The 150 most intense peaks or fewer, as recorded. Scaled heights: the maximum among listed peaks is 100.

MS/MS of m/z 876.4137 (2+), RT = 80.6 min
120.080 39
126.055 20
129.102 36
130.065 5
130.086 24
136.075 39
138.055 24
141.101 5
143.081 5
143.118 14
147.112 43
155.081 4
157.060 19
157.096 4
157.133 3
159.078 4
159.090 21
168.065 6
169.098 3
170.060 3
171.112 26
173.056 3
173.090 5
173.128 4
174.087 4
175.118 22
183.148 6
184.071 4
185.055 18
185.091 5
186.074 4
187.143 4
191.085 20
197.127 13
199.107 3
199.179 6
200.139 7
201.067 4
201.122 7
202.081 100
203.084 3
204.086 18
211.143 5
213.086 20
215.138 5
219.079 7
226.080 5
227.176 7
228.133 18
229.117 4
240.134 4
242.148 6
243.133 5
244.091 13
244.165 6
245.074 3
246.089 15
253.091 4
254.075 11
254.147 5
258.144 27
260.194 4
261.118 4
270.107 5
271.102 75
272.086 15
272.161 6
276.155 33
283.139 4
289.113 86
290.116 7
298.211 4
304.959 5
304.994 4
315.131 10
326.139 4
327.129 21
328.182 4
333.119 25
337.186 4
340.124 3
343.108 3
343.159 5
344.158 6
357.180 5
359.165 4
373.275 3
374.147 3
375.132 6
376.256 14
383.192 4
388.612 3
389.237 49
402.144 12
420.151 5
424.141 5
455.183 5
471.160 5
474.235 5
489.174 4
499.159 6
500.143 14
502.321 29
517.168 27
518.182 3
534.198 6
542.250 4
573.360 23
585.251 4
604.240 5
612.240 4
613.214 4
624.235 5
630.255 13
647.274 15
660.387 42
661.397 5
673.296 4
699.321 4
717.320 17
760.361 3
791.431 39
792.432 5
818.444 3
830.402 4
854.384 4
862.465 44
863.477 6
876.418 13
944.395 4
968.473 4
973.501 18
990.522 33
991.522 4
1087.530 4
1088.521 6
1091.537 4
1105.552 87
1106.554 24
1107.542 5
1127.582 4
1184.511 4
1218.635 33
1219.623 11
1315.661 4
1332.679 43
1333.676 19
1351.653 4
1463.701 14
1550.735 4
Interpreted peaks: 147.11 [y1 +K], 276.16 [y2 +E], 389.24 [y3 +L], 502.32 [y4 +L], 573.36 [y5 +A], 660.39 [y6 +S], 791.43 [y7 +M], 862.47 [y8 +A], 990.52 [y9 +Q], 1105.55 [y10 +D], 1218.64 [y11 +L], 1332.68 [y12 +N], 1463.70 [y13 +M], 1550.74 [y14 +S], 202.08 [b2 +SN], 289.11 [b3 +S], 420.15 [b4 +M], 534.20 [b5 +N], 647.27 [b6 +L], 129.10 [y1-H2O], 130.09 [y1-NH3], 258.14 [y2-H2O], 973.50 [y9-NH3], 1087.53 [y10-H2O], 1088.52 [y10-NH3], 1315.66 [y12-NH3], 184.07 [b2-H2O], 185.06 [b2-NH3], 271.10 [b3-H2O], 272.09 [b3-NH3], 402.14 [b4-H2O], 517.17 [b5-NH3], 630.26 [b6-NH3], 174.09 [a2], 261.12 [a3], 876.42 [p²⁺], 159.08 [SA internal], 191.09 [SM-CO internal], 199.18 [LL-CO internal], 200.14 [NL-CO internal], 201.07 [SM-H2O internal], 201.12 [LD-CO internal], 203.08 [AM internal], 215.14 [LE-CO internal], 219.08 [SM internal], 227.18 [LL internal], 228.13 [NL internal], 229.12 [LD internal], 243.13 [LE internal], 244.09 [DQ internal], 246.09 [MN internal], 254.15 [SAL-H2O internal], 272.16 [SAL internal], 290.12 [AMS internal], 298.21 [ALL internal], 315.13 [DQA internal], 333.12 [NSM internal], 343.16 [NLD internal], 792.43 [y7 isotope], 991.52 [y9 isotope], 1106.55 [y10 isotope], 1333.68 [y12 isotope]
Suggested sequence: SNSMNLDQAMSALLEK
Confidence in the match: 99%
Mass error: -5.8 ppm; Share of listed intensity explained: 66%; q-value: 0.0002; Protein's organism: Mus musculus; Precursor neutral mass: 1750.813 Da; Order not fixed by the main ion series: S1-N2

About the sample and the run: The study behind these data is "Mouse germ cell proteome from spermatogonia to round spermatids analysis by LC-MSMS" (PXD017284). The sample derives from Mus musculus. The sample: material: male germ cells; fraction: fraction 3. Proteins were cut into peptides with trypsin. Run on Q Exactive HF, fragmented with HCD.